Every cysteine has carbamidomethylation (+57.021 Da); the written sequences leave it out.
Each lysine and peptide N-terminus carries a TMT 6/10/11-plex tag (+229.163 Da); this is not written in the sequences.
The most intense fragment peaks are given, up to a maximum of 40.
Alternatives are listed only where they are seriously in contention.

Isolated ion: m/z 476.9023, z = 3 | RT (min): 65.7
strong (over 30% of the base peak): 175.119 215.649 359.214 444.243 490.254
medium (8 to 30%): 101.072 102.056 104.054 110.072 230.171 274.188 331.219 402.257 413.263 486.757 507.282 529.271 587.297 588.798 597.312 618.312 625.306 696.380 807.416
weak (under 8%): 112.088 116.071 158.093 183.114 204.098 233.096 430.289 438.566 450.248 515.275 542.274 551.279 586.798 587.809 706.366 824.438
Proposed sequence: EMQVS[+79.9663]DRVR, probability 99%
Monoisotopic mass: 1427.6795 Da
Share of listed intensity explained: 75%
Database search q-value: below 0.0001
From protein: Nociceptin receptor (Oprl1, P35377)
Explained peaks: 101.07 (imm(Q)), 102.06 (imm(E)), 104.05 (imm(M)), 112.09 (imm(R-NH3)), 158.09 (y1-NH3), 175.12 (y1), 215.65 (y3++), 230.17 (cleaved tag), 274.19 (y2), 331.22 (a1), 359.21 (b1), 413.26 (y3-NH3), 430.29 (y3), 444.24 (parent-H3PO4+++), 486.76 (y8-H3PO4++), 490.25 (b2), 529.27 (b7-H3PO4++), 618.31 (b3)

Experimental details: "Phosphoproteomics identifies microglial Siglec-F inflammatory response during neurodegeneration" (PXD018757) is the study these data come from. Organism(s): Mus musculus. Sample details: method: TMT labelled, phosphopeptide enrichment, LC-MS/MS. Protease for the digest: trypsin. Ions fragmented via HCD.